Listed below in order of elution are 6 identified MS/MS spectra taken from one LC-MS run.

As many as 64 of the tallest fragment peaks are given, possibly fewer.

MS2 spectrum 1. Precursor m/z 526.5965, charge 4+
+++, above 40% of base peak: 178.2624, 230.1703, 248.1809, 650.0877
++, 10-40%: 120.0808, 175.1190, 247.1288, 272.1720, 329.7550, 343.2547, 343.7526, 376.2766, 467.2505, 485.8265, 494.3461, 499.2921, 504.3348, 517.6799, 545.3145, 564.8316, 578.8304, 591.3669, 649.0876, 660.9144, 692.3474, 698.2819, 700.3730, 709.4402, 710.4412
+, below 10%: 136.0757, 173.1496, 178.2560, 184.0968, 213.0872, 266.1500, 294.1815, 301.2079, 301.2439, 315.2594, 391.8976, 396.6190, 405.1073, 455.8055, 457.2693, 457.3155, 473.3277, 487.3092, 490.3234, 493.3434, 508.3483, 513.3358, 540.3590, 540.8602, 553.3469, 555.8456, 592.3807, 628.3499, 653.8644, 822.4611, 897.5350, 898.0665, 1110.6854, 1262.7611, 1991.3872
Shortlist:
1. (tmt)-VK(tmt)PPIAEK(tmt)PPLAR - 0.99
Monoisotopic mass: 2102.3548 Da
Peak labels:
175.1190 → y_1
553.3469 → y_5
455.8055 → y_6 2+
1110.6854 → y_8
555.8456 → y_8 2+
660.9144 → y_10 2+
709.4402 → y_11 2+
592.3807 → y_12 3+
343.7526 → b_2 2+
517.6799 → b_8 3+
301.2439 → a_1
230.1703 → cleaved tag

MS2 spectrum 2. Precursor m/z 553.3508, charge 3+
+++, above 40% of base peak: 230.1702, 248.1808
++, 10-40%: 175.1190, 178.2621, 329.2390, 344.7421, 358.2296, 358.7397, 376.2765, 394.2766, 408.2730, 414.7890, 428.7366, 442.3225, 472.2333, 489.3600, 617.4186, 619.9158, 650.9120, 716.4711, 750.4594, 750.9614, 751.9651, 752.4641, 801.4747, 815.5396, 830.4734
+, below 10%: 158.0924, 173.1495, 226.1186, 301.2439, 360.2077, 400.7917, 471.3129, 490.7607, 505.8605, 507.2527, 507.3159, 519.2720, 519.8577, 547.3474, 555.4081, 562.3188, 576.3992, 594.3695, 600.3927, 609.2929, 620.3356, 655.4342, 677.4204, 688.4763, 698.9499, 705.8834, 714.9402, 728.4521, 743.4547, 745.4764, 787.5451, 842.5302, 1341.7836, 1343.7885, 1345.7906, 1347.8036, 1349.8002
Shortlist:
1. (tmt)-QIK(tmt)PLLSASSR - 0.99
Monoisotopic mass: 1657.0292 Da
Peak labels:
175.1190 → y_1
507.2527 → y_5
620.3356 → y_6
830.4734 → y_8
594.3695 → y_9 2+
650.9120 → y_10 2+
358.2296 → b_1
471.3129 → b_2
414.7890 → b_3 2+
519.8577 → b_5 2+
576.3992 → b_6 2+
619.9158 → b_7 2+
655.4342 → b_8 2+
698.9499 → b_9 2+
158.0924 → y_1-NH3
547.3474 → precursor-H2O 3+
230.1702 → cleaved tag

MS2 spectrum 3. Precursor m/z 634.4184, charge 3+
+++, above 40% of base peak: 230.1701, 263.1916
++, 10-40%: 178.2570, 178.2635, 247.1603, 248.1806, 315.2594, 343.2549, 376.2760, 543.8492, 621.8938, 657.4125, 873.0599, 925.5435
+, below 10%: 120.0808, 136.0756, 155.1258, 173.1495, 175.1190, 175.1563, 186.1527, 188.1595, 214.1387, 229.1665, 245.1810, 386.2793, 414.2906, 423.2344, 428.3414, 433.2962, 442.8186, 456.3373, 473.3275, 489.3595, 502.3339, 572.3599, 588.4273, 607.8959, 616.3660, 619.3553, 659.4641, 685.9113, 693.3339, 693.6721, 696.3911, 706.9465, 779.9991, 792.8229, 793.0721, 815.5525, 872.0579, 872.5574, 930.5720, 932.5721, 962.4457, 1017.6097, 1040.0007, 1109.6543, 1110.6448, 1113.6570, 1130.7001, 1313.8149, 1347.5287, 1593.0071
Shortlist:
1. (tmt)-LAK(tmt)LSDGVAVLK(tmt) - 0.99
Monoisotopic mass: 1900.2330 Da
Peak labels:
376.2760 → y_1
489.3595 → y_2
245.1810 → y_2 2+
588.4273 → y_3
659.4641 → y_4
815.5525 → y_6
930.5720 → y_7
1017.6097 → y_8
1130.7001 → y_9
779.9991 → y_11 2+
343.2549 → b_1
414.2906 → b_2
386.2793 → b_3 2+
442.8186 → b_4 2+
543.8492 → b_6 2+
572.3599 → b_7 2+
621.8938 → b_8 2+
1313.8149 → b_9
657.4125 → b_9 2+
706.9465 → b_10 2+
315.2594 → a_1
230.1701 → cleaved tag

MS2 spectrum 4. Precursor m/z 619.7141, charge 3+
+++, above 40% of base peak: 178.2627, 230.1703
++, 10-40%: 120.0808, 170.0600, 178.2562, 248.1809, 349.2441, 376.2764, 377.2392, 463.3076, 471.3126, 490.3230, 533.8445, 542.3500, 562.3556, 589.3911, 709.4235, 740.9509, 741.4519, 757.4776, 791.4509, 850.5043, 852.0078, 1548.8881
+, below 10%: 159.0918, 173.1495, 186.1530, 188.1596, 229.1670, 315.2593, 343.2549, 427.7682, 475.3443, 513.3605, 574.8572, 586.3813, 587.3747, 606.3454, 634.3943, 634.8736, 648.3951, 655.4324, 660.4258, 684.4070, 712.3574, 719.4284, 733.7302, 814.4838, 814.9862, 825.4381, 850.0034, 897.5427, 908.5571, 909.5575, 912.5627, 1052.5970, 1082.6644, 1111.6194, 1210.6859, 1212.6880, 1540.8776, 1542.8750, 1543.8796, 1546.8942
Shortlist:
1. (tmt)-FLVSDK(tmt)FWK(tmt) - 0.99
Monoisotopic mass: 1856.1169 Da
Peak labels:
376.2764 → y_1
562.3556 → y_2
709.4235 → y_3
533.8445 → y_4 2+
634.8736 → y_6 2+
684.4070 → y_7 2+
740.9509 → y_8 2+
377.2392 → b_1
490.3230 → b_2
589.3911 → b_3
791.4509 → b_5
574.8572 → b_6 2+
648.3951 → b_7 2+
349.2441 → a_1
120.0808 → imm(F)
159.0918 → imm(W)
230.1703 → cleaved tag
741.4519 → y_8 2+ isotope

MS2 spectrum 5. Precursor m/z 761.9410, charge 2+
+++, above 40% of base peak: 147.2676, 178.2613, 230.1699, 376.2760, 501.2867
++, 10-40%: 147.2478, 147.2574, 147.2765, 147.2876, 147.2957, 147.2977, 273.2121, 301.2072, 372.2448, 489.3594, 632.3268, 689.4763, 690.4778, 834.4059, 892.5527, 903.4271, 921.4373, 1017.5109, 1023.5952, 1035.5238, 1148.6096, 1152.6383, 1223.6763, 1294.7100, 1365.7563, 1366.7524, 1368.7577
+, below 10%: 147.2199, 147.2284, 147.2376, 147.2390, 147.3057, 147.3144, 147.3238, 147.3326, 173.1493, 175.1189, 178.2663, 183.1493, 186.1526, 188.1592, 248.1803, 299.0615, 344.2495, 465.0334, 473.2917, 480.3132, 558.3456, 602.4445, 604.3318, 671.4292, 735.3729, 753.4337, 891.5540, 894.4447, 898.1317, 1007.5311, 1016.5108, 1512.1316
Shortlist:
1. (tmt)-AAEMMASLLK(tmt) - 0.99
Monoisotopic mass: 1521.8665 Da
Peak labels:
376.2760 → y_1
489.3594 → y_2
602.4445 → y_3
689.4763 → y_4
891.5540 → y_6
301.2072 → b_1
372.2448 → b_2
501.2867 → b_3
632.3268 → b_4
834.4059 → b_6
921.4373 → b_7
903.4271 → b_7-H2O
1016.5108 → b_8-H2O
273.2121 → a_1
344.2495 → a_2
473.2917 → a_3
604.3318 → a_4
753.4337 → precursor-NH3 2+
230.1699 → cleaved tag

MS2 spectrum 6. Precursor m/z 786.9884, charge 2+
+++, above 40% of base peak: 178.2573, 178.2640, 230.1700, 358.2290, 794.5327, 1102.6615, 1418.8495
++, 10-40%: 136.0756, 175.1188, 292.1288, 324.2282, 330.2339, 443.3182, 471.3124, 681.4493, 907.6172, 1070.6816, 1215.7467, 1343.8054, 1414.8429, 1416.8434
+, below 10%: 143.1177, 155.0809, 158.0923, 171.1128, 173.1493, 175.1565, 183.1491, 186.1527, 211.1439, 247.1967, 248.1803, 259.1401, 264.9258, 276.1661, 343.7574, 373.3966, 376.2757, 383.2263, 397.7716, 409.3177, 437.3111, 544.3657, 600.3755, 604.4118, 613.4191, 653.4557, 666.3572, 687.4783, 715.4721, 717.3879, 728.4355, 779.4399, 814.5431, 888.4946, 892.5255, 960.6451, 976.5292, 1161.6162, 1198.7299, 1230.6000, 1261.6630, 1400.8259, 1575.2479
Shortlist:
1. (tmt)-QLPLLLYQVTR - 0.99
Monoisotopic mass: 1571.9602 Da
Peak labels:
175.1188 → y_1
276.1661 → y_2
666.3572 → y_5
779.4399 → y_6
892.5255 → y_7
1102.6615 → y_9
1215.7467 → y_10
358.2290 → b_1
471.3124 → b_2
681.4493 → b_4
794.5327 → b_5
907.6172 → b_6
1070.6816 → b_7
1198.7299 → b_8
158.0923 → y_1-NH3
259.1401 → y_2-NH3
330.2339 → a_1
443.3182 → a_2
653.4557 → a_4
183.1491 → int(LP-CO)
211.1439 → int(LP)
292.1288 → int(YQ)
324.2282 → int(LPL)
437.3111 → int(LPLL)
600.3755 → int(PLLLY)
728.4355 → int(PLLLYQ)
136.0756 → imm(Y)
230.1700 → cleaved tag

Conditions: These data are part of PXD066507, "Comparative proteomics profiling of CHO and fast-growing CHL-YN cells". Organism(s): Cricetulus griseus. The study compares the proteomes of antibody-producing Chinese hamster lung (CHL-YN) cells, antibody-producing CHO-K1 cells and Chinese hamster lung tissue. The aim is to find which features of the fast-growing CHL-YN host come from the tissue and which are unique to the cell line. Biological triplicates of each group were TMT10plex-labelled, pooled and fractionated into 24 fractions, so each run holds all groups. Experimental condition: tmt channels: CHO-K1-IgG cells, CHL-YN-IgG cells, lung tissue (triplicates); fraction: 23. The digesting enzyme was trypsin. Measured on Orbitrap Fusion Lumos (HCD).